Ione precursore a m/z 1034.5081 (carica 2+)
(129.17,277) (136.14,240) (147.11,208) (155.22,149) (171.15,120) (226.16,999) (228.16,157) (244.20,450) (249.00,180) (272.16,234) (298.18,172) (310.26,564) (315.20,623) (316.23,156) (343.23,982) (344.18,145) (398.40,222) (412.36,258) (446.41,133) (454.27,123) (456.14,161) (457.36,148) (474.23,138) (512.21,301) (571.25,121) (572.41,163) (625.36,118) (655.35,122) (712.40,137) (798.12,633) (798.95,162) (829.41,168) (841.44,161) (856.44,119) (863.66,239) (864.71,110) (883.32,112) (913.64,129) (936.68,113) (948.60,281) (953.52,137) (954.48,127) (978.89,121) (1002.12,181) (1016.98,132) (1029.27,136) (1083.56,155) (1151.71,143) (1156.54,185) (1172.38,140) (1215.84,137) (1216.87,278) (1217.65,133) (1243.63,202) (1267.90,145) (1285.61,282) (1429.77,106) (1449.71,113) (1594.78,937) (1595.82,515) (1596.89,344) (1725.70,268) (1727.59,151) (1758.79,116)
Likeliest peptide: ATAVMPD[Dehydrated]GQFKDISLSDYK (medium); alternatively ATAVMPDGQFKD[Dehydrated]ISLSDYK (very low)
The fragments leave the site open.
Protein: Peroxiredoxin-1 (PRDX1, Q06830)
Species: Homo sapiens
Fragment annotation for the first candidate:
- b3-H2O, 226.16
- b4, 343.23
- y14, 1594.78
- y14++, 798.12
- a4, 315.20
- y2, 310.26
- y14 iso1, 1595.82
- b3, 244.20
- y4, 512.21
- y17++, 948.60
- y1-H2O, 129.17
- y15, 1725.70
- imm(Y), 136.14
- y15++, 863.66
- y1, 147.11
- b12, 1243.63
- b2-H2O, 155.22
- b5, 474.23
- y6, 712.40
- b6, 571.25
- y5, 625.36
- b17, 1758.79

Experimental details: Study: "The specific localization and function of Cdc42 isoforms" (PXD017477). Organism(s): Homo sapiens. Sample details: strain: HEK; material: cell lysate; extract: GFP-Trap immunoprecipitation, on-bead trypsin/LysC digest; time: 2 days after transfection. Cleavage enzyme: trypsin. Fragmentation was carried out by HCD, with Orbitrap Fusion as the instrument. Expect fragment mass errors of up to 0.5 m/z.